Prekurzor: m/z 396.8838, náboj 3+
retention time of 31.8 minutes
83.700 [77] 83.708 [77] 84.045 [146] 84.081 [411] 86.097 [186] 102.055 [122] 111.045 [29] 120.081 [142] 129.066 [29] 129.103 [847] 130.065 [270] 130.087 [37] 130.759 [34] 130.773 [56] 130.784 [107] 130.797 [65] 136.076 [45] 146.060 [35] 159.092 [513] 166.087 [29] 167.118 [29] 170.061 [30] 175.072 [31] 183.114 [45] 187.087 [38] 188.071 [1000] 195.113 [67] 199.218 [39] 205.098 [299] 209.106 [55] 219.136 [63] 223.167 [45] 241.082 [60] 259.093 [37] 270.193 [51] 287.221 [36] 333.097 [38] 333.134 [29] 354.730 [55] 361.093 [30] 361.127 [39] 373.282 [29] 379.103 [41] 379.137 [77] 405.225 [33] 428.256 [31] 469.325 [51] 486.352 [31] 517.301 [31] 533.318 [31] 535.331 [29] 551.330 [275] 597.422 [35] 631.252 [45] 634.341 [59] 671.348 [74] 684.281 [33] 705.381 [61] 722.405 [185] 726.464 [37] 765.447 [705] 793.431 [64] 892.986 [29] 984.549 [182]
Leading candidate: RLKAKEEEW
Assignment confidence: 99%
PTMs: none
Calculated mass: 1187.6299 Da
Mass error: -0.3 ppm
Bond coverage: 6 of 8
Protein match: Paired amphipathic helix protein Sin3b (SIN3B, O75182)
Taxon: Homo sapiens
Peak identities:
84.045: E-18 immonium
84.081: K-17 immonium
86.097: L/I immonium
102.055: E immonium
159.092: W immonium
187.087: y1-18
205.098: y1
270.193: b2
354.730: b6-18^2+
428.256: b7^2+
469.325: b4
597.422: b5
726.464: b6
984.549: b8

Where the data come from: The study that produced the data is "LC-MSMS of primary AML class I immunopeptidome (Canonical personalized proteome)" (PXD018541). Species: Homo sapiens. Conditions of this sample: material: leukemic blasts; clinical group: acute myeloid leukemia; extract: MHC class I peptides. Enzyme: none (no digestion step). The mass spectrometer used for acquisition was Q Exactive HF.